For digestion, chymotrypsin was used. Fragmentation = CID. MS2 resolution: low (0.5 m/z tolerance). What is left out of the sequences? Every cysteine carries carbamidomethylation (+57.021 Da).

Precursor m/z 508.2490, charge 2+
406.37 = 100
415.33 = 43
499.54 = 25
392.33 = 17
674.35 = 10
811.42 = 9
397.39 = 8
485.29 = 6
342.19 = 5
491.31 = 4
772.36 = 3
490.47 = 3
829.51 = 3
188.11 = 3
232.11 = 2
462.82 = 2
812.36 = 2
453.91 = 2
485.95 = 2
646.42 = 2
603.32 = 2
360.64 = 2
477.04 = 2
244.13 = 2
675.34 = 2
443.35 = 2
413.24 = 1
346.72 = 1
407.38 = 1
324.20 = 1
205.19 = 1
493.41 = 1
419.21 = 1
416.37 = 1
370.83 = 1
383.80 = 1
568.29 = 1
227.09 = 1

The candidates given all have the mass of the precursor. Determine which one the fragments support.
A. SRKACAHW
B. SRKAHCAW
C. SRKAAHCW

Choose A, SRKACAHW. The b and y ions that match come to 10 for A, 7 for B and 6 for C.

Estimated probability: 99%
Fragment ions:
m/z 406.37: b7 2+
m/z 415.33: a4
m/z 499.54: p-H2O 2+
m/z 674.35: b6
m/z 811.42: b7
m/z 342.19: y2
m/z 772.36: y6
m/z 188.11: y1-NH3
m/z 812.36: b7 M+1
m/z 646.42: a6
m/z 603.32: b5
m/z 675.34: b6 M+1
m/z 413.24: y3